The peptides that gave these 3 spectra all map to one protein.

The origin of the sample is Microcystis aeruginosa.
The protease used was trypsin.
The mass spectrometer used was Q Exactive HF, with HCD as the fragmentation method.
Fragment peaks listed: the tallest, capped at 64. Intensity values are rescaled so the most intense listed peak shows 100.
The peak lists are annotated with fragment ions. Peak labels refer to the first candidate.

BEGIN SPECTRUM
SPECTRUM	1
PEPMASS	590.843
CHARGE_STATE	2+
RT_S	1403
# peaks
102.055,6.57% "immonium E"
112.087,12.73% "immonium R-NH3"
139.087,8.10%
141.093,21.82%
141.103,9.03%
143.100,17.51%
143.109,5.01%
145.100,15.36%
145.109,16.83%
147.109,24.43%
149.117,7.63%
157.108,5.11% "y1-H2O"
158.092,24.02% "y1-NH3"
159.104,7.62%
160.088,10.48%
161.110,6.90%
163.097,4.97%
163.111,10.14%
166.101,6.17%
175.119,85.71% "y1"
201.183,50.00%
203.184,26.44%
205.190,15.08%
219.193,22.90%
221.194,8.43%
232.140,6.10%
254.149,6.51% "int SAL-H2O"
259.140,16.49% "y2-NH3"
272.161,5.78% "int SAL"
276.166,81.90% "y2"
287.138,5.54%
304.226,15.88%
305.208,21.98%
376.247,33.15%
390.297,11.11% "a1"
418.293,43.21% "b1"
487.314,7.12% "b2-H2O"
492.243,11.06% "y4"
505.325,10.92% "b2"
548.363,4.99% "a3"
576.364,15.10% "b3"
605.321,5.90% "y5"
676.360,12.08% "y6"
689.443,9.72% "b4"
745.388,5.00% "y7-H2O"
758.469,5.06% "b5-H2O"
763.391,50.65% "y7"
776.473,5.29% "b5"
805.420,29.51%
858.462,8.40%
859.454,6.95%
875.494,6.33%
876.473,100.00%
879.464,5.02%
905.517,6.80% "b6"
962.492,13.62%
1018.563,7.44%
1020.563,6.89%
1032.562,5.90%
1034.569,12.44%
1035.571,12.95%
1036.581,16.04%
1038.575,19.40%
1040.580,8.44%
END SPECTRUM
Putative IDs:
1. [+304.2054]-LSALSETR (99%)

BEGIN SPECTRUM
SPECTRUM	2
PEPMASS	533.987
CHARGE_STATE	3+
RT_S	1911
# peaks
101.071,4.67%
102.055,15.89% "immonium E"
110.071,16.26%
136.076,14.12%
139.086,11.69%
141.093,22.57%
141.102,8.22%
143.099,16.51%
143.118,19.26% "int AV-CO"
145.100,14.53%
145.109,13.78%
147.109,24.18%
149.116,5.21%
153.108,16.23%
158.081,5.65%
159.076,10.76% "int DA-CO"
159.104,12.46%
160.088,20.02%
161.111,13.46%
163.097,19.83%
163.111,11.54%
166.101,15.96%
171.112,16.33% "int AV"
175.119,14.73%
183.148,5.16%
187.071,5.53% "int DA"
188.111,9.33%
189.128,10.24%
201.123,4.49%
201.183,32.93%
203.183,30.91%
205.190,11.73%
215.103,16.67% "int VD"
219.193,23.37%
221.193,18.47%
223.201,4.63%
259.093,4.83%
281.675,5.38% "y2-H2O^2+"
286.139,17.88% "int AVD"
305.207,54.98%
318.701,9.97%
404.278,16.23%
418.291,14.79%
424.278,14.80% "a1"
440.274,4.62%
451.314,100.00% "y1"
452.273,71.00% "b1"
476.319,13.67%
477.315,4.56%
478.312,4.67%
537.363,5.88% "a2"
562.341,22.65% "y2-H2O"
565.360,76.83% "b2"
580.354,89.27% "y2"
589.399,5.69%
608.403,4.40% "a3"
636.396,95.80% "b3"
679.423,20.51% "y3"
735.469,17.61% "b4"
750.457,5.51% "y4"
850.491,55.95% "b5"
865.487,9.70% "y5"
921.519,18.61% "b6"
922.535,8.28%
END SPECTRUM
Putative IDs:
1. [+304.2054]-FLAVDAVEK[+304.2054] (99%)

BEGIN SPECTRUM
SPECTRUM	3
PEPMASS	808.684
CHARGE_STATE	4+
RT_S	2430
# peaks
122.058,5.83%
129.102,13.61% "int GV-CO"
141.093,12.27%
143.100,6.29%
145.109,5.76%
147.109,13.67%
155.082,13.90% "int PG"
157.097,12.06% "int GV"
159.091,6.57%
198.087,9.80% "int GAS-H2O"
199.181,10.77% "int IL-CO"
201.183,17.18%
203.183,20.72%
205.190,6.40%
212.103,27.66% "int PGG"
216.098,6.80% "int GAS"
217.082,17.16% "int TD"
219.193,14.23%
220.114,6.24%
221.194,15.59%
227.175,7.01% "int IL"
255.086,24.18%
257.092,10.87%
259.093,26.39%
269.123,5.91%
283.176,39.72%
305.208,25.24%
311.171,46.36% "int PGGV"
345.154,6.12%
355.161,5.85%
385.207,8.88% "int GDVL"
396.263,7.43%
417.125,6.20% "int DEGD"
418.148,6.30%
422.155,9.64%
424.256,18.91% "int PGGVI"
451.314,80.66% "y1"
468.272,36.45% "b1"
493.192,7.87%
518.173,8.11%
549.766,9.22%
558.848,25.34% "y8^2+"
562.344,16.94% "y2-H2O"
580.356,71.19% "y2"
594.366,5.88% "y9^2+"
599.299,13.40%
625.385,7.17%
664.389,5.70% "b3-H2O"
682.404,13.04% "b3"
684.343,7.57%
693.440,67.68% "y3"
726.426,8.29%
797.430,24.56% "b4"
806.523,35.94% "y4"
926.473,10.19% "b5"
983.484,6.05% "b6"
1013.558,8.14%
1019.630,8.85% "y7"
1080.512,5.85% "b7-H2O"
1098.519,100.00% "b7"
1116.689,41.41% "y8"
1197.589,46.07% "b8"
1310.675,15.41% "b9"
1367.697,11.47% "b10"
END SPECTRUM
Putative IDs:
1. [+304.2054]-YITDEGDVLGVDTFGASAPGGVILEK[+304.2054] (99%)

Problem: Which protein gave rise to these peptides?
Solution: Transketolase (MAE_14970, B0JUD1).

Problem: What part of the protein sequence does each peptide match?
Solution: FLAVDAVEK (18-26), LSALSETR (453-460), YITDEGDVLGVDTFGASAPGGVILEK (626-651).

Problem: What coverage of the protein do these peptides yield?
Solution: 43/668 residues (6%).